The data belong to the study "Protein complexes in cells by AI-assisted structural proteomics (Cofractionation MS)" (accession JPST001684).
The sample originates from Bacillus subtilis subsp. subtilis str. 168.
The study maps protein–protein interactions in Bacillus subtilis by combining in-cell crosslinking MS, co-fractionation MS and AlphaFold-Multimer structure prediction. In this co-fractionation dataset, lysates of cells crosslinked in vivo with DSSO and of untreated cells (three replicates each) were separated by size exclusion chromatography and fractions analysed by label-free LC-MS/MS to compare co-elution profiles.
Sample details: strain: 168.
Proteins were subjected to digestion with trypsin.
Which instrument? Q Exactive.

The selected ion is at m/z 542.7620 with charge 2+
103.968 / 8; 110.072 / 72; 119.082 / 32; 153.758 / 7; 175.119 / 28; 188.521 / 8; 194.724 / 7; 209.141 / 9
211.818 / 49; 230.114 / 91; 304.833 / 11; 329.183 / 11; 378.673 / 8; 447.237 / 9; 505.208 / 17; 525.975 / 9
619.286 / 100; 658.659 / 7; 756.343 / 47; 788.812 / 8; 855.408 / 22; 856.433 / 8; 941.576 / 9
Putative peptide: TQVHPW[Dioxidation]ER - high, 85%
Modified residues: dioxidation on W6
Molecular formula: C47H69N15O15
Theoretical neutral mass: 1083.5098 Da
Precursor error: -0.3 ppm
Protein: Glutamine synthetase (glnA, P12425)
Protein's organism: Bacillus subtilis
Precursor neutral mass: 1083.509 Da
Stretches of unproven order: T1-Q2, P5-E7
Explained peaks: 175.119 y1; 619.286 y4; 756.343 y5; 378.673 y5^2+; 855.408 y6; 230.114 b2; 329.183 b3; 505.208 y3-NH3; 110.072 imm H